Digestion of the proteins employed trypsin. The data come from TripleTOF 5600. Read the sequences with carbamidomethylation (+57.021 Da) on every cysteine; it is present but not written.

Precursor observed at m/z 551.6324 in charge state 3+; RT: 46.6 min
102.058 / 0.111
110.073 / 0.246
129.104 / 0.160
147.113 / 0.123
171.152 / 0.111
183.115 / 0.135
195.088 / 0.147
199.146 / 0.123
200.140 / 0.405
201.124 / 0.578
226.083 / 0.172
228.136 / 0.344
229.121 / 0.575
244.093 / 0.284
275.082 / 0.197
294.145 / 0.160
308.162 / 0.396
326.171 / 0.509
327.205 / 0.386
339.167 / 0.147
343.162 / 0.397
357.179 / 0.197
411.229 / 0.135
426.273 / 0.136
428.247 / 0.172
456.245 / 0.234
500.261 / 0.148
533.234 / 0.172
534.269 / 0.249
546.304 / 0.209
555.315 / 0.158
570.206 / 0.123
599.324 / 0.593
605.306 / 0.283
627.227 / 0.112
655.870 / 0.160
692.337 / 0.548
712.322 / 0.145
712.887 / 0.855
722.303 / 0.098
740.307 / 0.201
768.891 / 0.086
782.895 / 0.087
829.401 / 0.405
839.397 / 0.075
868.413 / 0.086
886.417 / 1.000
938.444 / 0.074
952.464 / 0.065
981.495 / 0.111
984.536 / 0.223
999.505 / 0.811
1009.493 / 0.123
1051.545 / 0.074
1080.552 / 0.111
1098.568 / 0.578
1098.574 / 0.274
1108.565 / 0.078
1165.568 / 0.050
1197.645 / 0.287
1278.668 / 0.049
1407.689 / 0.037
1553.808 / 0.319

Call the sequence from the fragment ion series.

The precursor at m/z 551.6324, charge 3+, has a neutral mass of 1651.875 Da.

The y ladder begins at 19.018 (water plus a proton) and is read from the C-terminus:
y1 147.113: +128.095 = K
y ion 534.269: +387.156 = a gap of unknown composition
y ion 605.306: +71.037 = A
y ion 692.337: +87.031 = S
y ion 829.401: +137.064 = H
y ion 886.417: +57.016 = G
y ion 999.505: +113.088 = L/I
y ion 1098.574: +99.069 = V
y ion 1197.645: +99.071 = V
y ion 1553.808: +356.163 = a gap of unknown composition
Delta (MH+ - last y): 99.07 = V

Series: b; read from: N-terminus; start: a proton (1.007):
b2 229.121: +228.114 = a gap that could be D + L/I, or E + V
b3 343.162: +114.041 = N
b4 456.245: +113.083 = L/I
b5 555.315: +99.070 = V

The complement of y 1553.808 lies 129.04 from b 229.121: E

Result: VENLVVLGHSA<gap 387.156>K, incomplete where a mass is shown. L = Leu or Ile.

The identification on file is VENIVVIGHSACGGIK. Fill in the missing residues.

- C(+57.02)GGI: calculated 387.158, observed 387.156
Whole peptide: calculated 1651.872 Da, measured 1651.875.

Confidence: 99%
Ion assignments:
y9 886.42
y14^2+ 712.89
y10 999.51
y12^2+ 599.32
a2 201.12
b2 229.12
y7 692.34
NI-28 internal 200.14
y8 829.40
b3 343.16
NIV internal 327.21
NI internal 228.14
y15 1553.81
y12 1197.65
EN internal 244.09
y6 605.31
y11 1098.57
y5 534.27
imm H 110.07
b4 456.25
CGG internal 275.08
ENI internal 357.18
EN-18 internal 226.08
a4 428.25
y13^2+ 655.87
b5 555.32
y10^2+ 500.26
GH internal 195.09
ENI-18 internal 339.17
NIVV internal 426.27
y1 147.11
VV internal 199.15
y10-18 981.50
y11-18 1080.55
y15-17^2+ 768.89
y9-18 868.41